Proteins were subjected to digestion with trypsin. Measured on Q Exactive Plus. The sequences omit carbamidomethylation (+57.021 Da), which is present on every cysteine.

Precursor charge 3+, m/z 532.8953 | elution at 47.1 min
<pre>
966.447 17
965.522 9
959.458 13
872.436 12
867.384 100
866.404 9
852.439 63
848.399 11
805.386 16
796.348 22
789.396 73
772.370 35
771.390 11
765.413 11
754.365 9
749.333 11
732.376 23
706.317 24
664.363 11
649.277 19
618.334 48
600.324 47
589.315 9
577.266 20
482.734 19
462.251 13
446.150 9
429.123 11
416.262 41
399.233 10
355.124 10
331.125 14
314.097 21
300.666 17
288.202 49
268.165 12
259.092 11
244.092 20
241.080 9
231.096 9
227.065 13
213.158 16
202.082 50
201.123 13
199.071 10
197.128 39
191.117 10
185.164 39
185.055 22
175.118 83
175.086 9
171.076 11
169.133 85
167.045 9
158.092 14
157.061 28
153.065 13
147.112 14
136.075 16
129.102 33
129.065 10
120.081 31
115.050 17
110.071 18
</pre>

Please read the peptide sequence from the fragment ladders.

Since the precursor at m/z 532.8953 has charge 3+, its neutral mass is 1595.664 Da.

y series, C-terminal residue first, counted from water plus a proton (19.018):
y1 175.118: +156.100 = R
y2 288.202: +113.084 = L/I
y3 416.262: +128.060 = Q
y 618.334: +202.072 = possibly A + M, or D + S
y 732.376: +114.042 = N
y 789.396: +57.020 = G
From the last y ion to the intact peptide (MH+): 807.28 = an open gap

b series (read from the N-terminus; start 1.007, a proton):
b2 202.082: +201.075 = possibly N + S
b3 331.125: +129.043 = E
b4 446.150: +115.025 = D

Given the precursor mass, the b ion at 446.150 and the y ion at 789.396 break bonds that are 362.13 apart: an open gap

Sequence with mass gaps: (201.075 Da)ED(362.13 Da)GN(202.072 Da)QLR. Each L may be isoleucine.

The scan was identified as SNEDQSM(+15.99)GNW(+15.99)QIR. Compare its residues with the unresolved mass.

201.075: SN, 201.075 by calculation
362.13: QSM(+15.99), 362.126 by calculation
202.072: W(+15.99), 202.074 by calculation
The peptide's calculated mass is 1595.663 Da.

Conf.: fairly confident
Explained peaks: y1 = 175.118; y2 = 288.202; y3 = 416.262; y4 = 618.334; y5 = 732.376; y6 = 789.396; b2 = 202.082; b3 = 331.125; b4 = 446.150; y1-NH3 = 158.092; y3-NH3 = 399.233; y4-H2O = 600.324; y6-NH3 = 772.370; y7-CH4SO = 872.436; b2-NH3 = 185.055; b3-NH3 = 314.097; b4-NH3 = 429.123